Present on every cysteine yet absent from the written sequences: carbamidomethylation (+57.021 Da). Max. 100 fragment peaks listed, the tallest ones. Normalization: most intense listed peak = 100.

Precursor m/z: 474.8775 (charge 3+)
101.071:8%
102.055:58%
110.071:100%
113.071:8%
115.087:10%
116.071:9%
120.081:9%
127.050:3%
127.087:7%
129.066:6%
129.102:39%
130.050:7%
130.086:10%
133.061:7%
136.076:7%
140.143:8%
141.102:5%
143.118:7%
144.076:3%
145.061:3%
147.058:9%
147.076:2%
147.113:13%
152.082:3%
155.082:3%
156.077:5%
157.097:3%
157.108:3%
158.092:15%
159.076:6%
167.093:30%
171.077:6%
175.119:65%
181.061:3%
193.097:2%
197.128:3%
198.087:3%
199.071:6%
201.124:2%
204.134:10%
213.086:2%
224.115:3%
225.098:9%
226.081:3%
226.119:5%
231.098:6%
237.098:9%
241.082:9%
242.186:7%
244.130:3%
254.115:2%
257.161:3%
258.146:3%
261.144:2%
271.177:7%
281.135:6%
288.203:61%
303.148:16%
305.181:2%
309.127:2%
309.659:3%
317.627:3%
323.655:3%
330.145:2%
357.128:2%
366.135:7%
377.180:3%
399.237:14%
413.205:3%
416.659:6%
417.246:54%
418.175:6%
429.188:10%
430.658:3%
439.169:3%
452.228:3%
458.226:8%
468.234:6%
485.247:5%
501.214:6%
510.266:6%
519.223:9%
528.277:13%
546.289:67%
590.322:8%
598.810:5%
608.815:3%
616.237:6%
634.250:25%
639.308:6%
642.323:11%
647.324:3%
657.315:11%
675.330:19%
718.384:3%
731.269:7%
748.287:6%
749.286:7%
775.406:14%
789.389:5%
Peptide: (+43.01)-MKDTDNEEEIR (prob. 90%)
Modifications: carbamylation on the N-terminus | Elemental formula: C55H91N17O25S | Theoretical neutral mass: 1421.6093 Da | Matched intensity: 47% | Backbone bonds with an ion: 9 of 10 | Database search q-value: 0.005 | Species: Homo sapiens | Order not shown by the fragments: M1-K2
Marked peaks:
- 175.12: y1
- 288.20: y2
- 417.25: y3
- 546.29: y4
- 675.33: y5
- 303.15: b2
- 418.18: b3
- 519.22: b4
- 634.25: b5
- 317.63: b5^2
- 748.29: b6
- 439.17: b7^2
- 157.11: y1-H2O
- 158.09: y1-NH3
- 271.18: y2-NH3
- 399.24: y3-H2O
- 528.28: y4-H2O
- 657.32: y5-H2O
- 501.21: b4-H2O
- 616.24: b5-H2O
- 731.27: b6-NH3
- 366.14: b6-NH3^2
- 430.66: b7-NH3^2
- 147.06: a1
- 244.13: internal-KD
- 102.06: Imm-E

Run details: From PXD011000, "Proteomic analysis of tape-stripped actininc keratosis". The sample analysed here came from Homo sapiens. Conditions of this sample: material: skin stratum corneum (tape strip); clinical group: actinic keratosis lesion. Cleaved with trypsin. Fragment spectra were generated by HCD and measured on Q Exactive.